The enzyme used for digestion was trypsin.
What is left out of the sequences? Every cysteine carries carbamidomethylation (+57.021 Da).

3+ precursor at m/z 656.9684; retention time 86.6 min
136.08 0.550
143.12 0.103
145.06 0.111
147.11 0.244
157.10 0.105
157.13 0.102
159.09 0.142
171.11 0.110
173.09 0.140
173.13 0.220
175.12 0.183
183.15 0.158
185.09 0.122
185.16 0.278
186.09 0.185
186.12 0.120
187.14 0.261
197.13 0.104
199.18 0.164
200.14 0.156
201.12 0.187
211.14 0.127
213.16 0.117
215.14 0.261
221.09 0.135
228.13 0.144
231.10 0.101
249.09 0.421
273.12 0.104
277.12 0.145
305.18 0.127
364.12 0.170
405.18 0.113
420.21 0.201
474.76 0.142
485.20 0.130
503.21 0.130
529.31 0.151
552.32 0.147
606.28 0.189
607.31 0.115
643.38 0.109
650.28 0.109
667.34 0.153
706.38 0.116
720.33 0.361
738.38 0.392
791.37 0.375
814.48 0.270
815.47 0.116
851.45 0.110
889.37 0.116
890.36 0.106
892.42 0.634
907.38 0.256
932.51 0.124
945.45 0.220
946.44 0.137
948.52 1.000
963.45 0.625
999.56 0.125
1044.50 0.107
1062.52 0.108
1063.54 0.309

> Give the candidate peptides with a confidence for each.
  SGQTEFEQVATANWDSAK, 99%

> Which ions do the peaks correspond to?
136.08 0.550 [?]
143.12 0.103 [?]
145.06 0.111 [b2]
147.11 0.244 [y1]
157.10 0.105 [?]
157.13 0.102 [?]
159.09 0.142 [imm W]
171.11 0.110 [?]
173.09 0.140 [?]
173.13 0.220 [?]
175.12 0.183 [?]
183.15 0.158 [?]
185.09 0.122 [?]
185.16 0.278 [?]
186.09 0.185 [?]
186.12 0.120 [?]
187.14 0.261 [?]
197.13 0.104 [?]
199.18 0.164 [?]
200.14 0.156 [y2-H2O]
201.12 0.187 [y2-NH3]
211.14 0.127 [?]
213.16 0.117 [?]
215.14 0.261 [?]
221.09 0.135 [?]
228.13 0.144 [?]
231.10 0.101 [?]
249.09 0.421 [?]
273.12 0.104 [b3]
277.12 0.145 [?]
305.18 0.127 [y3]
364.12 0.170 [?]
405.18 0.113 [FEQ internal]
420.21 0.201 [y4]
474.76 0.142 [?]
485.20 0.130 [b5-H2O]
503.21 0.130 [b5]
529.31 0.151 [?]
552.32 0.147 [?]
606.28 0.189 [y5]
607.31 0.115 [?]
643.38 0.109 [?]
650.28 0.109 [b6]
667.34 0.153 [?]
706.38 0.116 [?]
720.33 0.361 [y6]
738.38 0.392 [?]
791.37 0.375 [y7]
814.48 0.270 [?]
815.47 0.116 [?]
851.45 0.110 [?]
889.37 0.116 [b8-H2O]
890.36 0.106 [b8-NH3]
892.42 0.634 [y8]
907.38 0.256 [b8]
932.51 0.124 [?]
945.45 0.220 [y9-H2O]
946.44 0.137 [?]
948.52 1.000 [?]
963.45 0.625 [y9]
999.56 0.125 [?]
1044.50 0.107 [y10-H2O]
1062.52 0.108 [y10]
1063.54 0.309 [?]